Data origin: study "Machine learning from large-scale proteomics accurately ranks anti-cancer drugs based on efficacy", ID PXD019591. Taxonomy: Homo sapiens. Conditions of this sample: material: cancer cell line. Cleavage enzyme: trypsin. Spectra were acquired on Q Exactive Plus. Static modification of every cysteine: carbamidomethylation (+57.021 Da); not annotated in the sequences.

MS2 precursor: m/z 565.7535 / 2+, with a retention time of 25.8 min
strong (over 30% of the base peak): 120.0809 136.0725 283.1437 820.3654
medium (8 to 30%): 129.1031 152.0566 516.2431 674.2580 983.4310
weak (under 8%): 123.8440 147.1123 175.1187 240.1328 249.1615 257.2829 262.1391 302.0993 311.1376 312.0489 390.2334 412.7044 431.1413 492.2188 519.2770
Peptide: FYGDEEKDK (99%)
Modifications: none
Precursor error: -0.3 ppm
Intensity explained: 64%
Bond coverage: 6 of 8
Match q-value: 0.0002
Precursor neutral mass: 1129.492 Da
Fragment annotation:
- y7, 820.3654
- a2, 283.1437
- F immonium, 120.0809
- y1-H2O, 129.1031
- y8, 983.4310
- y3, 390.2334
- y4, 519.2770
- y8++, 492.2188
- b2, 311.1376
- y2, 262.1391
- GDEE internal, 431.1413
- y1, 147.1123
- GDE internal, 302.0993